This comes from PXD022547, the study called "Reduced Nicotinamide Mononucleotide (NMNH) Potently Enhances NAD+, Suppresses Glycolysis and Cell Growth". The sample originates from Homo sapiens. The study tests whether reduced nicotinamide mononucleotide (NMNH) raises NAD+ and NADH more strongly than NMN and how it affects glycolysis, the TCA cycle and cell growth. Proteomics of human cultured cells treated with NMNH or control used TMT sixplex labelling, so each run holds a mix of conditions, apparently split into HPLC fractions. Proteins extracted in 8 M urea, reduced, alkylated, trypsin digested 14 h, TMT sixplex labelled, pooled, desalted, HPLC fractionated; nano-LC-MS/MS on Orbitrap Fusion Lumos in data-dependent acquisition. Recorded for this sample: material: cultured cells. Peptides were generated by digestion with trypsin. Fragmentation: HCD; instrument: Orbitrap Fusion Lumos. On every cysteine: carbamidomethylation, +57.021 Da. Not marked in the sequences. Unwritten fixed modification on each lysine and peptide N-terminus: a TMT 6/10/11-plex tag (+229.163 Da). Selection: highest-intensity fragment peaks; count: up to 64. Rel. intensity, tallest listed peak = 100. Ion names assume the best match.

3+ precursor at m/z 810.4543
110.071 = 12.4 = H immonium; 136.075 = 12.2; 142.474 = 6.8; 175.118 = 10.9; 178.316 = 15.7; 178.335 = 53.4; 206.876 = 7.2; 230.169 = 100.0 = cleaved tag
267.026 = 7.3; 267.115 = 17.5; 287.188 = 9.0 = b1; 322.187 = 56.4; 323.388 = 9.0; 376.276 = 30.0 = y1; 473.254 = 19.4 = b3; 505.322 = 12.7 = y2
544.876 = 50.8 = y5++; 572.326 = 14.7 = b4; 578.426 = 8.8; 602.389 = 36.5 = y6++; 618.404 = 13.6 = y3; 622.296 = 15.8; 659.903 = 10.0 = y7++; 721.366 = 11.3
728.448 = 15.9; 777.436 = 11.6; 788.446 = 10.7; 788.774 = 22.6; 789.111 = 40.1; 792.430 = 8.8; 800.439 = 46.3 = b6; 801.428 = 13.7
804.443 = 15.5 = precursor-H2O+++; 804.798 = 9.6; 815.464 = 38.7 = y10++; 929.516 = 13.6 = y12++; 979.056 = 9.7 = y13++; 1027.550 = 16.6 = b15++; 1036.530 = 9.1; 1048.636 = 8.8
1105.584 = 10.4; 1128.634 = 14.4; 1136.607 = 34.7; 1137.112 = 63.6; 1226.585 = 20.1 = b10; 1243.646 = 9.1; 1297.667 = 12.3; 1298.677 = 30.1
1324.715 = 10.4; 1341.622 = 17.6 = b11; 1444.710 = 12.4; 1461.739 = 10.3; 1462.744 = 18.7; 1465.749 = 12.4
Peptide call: GGEVLDSSHDDIKLEK
Match probability: 99%
Molecular formula: C97[13C]12H180N23[15N]3O35; Theoretical neutral mass: 2428.3418 Da; Error: -0.3 ppm; Cleavages seen: 10 of 15; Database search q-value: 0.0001; From protein: ATP-dependent clpX-like chaperone, mitochondrial (CLPX, O76031); Position in protein: 271-286; Order not fixed by the main ion series: G2-E3, L5-D6, S7-H9, I12-K13